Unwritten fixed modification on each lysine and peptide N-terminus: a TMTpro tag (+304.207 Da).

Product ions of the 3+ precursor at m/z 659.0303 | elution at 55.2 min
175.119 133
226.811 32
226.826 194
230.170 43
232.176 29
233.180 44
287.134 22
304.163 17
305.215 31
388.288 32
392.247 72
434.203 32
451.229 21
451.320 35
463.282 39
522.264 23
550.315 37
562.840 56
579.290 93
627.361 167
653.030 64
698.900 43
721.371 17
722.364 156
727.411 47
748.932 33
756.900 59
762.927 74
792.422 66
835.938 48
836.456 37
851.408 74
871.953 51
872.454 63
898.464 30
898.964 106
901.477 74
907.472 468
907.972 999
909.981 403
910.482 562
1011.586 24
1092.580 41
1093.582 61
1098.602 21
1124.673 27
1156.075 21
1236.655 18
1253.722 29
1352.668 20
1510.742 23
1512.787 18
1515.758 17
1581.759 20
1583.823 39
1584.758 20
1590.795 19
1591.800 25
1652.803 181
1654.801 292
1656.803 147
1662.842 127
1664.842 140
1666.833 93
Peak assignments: y1 +R at 175.119 | y2 +E at 304.163 | y3 +F at 451.229 | y4 +A at 522.264 | y5 +G at 579.290 | y6 +K at 1011.586 | y7 +L at 1124.673 | y7 2+ at 562.840 | y8 +E at 1253.722 | y8 2+ at 627.361 | y11 +SGD at 1512.787 | y11 2+ at 756.900 | y12 +A at 1583.823 | y12 2+ at 792.422 | b1 +S at 392.247 | b2 +A at 463.282 | b3 +S at 550.315 | b5 +GD at 722.364 | b6 +E at 851.408 | b8 2+ +LK at 698.900 | b9 2+ +G at 727.411 | b10 2+ +A at 762.927 | b11 2+ +F at 836.456 | y2-NH3 at 287.134 | y3-NH3 at 434.203 | p-H2O 3+ at 653.030 | whole tag at 305.215
Potential peptides:
1) SASGDELKGAFER, probability 99%
Precursor error: +1.2 ppm | Cleavages seen: 11 of 12 | From protein: Chaperone protein DnaK (dnaK, Q6MNF8) | Observed mass: 1974.069 Da | Residues the ladder does not order: G4-D5

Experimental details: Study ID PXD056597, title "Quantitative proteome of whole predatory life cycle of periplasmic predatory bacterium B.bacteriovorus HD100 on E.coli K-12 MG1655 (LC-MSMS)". This sample is of Bdellovibrio bacteriovorus HD100 origin. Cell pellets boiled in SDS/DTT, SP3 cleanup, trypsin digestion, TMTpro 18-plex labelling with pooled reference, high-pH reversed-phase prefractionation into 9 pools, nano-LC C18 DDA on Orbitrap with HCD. Recorded for this sample: strain: HD100 and K-12 MG1655; material: cell pellet; genotype: wild type; medium: Ca/HEPES buffer. Proteins were subjected to digestion with trypsin. Acquired on Orbitrap Fusion Lumos.